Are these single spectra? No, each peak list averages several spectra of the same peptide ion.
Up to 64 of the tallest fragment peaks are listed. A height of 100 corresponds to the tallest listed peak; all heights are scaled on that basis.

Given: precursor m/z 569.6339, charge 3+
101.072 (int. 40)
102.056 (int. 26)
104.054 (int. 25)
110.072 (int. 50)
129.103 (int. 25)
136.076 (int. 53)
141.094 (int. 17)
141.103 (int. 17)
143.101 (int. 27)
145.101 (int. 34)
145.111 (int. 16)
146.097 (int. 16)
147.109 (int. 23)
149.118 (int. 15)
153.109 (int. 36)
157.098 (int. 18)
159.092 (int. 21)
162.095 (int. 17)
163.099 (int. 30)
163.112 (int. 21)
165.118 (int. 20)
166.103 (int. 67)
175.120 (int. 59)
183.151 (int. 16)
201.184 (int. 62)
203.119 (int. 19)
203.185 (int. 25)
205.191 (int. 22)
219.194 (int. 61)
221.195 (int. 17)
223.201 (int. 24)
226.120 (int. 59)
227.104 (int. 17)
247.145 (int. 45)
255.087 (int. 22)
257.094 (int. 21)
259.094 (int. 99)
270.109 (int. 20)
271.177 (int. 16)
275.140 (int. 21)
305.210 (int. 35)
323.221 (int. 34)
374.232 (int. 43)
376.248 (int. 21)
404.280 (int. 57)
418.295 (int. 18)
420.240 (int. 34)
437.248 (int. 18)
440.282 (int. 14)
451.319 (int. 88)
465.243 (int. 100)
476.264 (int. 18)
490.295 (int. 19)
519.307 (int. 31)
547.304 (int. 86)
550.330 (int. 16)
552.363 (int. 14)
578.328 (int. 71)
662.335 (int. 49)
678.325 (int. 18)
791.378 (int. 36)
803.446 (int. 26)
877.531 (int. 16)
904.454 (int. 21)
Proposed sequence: (itraq8)-C(cam)LPQLEN(deam)AGMLR (99%)
Molecular formula: C65[13C]7H123N20[15N]O22S2; Calculated mass: 1705.8798 Da; Intensity explained: 30%; Backbone bonds with an ion: 8 of 11; Residues whose order the peaks leave open: P3-Q4, G9-L11
Identified fragments: b1 (465.243), y5 (547.304), b2 (578.328), y1 (175.120), y6 (662.335), immonium Q (101.072), y7 (791.378), whole tag (305.210), immonium E (102.056), b4 (803.446), immonium M (104.054), y8 (904.454), a1 (437.248), y4 (476.264), a2 (550.330), y2-17 (271.177)

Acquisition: The origin of the sample is Escherichia coli. Fragmentation technique: HCD.